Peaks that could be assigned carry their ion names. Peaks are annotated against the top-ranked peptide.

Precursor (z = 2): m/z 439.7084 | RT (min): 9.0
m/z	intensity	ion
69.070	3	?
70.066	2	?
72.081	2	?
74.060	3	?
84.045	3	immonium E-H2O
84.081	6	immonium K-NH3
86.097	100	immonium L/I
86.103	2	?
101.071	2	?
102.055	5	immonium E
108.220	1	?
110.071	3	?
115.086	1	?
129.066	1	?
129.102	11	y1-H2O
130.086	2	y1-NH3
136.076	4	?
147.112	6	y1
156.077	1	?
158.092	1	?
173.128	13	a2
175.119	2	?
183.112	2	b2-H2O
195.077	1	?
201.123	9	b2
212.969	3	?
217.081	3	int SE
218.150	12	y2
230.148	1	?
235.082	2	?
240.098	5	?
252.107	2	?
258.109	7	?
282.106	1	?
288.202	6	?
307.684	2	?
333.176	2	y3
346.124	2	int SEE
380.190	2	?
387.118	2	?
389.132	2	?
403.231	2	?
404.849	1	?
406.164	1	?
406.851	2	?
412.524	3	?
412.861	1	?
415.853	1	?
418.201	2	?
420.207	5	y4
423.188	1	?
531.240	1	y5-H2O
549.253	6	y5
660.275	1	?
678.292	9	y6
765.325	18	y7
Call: ISEESDAK
How sure: 0.99
Alternative assignments: none in contention
Calculated monoisotopic mass: 877.4029 Da; Precursor error: -0.7 ppm; Matched intensity: 73%; Backbone bonds with an ion: 7 of 7; Protein match: ATP synthase F(1) complex subunit alpha, mitochondrial (ATP5F1A, P19483); Position in protein: 532-539; Taxon: Bos taurus; Observed mass: 877.402 Da; Order not fixed by the main ion series: none

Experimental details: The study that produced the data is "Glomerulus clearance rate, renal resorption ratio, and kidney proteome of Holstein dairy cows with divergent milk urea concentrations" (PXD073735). Source organism: Bos taurus. Digestion enzyme: trypsin. Instrument: Q Exactive HF.